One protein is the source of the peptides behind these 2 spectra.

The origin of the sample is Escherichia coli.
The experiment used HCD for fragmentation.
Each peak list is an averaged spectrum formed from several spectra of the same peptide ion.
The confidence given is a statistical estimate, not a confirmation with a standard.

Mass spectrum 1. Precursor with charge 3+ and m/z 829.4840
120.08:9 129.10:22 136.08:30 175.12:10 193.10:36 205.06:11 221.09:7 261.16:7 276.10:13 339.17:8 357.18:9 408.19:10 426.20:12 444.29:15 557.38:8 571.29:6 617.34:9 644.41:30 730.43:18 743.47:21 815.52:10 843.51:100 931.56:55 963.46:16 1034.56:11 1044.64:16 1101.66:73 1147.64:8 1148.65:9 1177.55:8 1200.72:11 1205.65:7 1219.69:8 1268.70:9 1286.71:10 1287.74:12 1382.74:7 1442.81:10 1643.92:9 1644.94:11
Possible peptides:
- SRIIM(ox)LIPTGTSVGLTSVSLGVIR 99%
Peaks accounted for:
ion	m/z
y1	175.12
internal-PTGT	357.18
y4	444.29
y5	557.38
b5	617.34
y6	644.41
b6	730.43
y7	743.47
a7	815.52
b7	843.51
y9	931.56
y10	1044.64
y11	1101.66
y12	1200.72
b12-18	1268.70
b12	1286.71
b12 isotope	1287.74
b14	1442.81
y17	1643.92
y17 isotope	1644.94

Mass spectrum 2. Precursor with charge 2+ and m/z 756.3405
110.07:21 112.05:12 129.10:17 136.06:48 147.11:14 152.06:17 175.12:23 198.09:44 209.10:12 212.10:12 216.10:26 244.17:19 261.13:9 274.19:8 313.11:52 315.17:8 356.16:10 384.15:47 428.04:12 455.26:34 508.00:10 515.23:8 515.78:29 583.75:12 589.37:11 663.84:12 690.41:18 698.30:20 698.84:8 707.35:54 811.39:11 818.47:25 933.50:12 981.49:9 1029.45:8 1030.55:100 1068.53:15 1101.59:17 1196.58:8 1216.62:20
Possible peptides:
- T(ph)GGDAPDQTTTIVR 99%
Peaks accounted for:
ion	m/z
y1	175.12
b3-98	198.09
y2	274.19
b4-98	313.11
b5-98	384.15
y9^2+	515.78
y5	589.37
y6	690.41
p-98^2+	707.35
y7	818.47
y8	933.50
y9	1030.55
y10	1101.59
y11	1216.62

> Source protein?
Phosphate acetyltransferase (pta, P0A9M8).

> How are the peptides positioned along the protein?
SRIIMLIPTGTSVGLTSVSLGVIR (2-25), TGGDAPDQTTTIVR (45-58).

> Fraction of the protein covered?
Covered: 38 of 714 residues = 5%.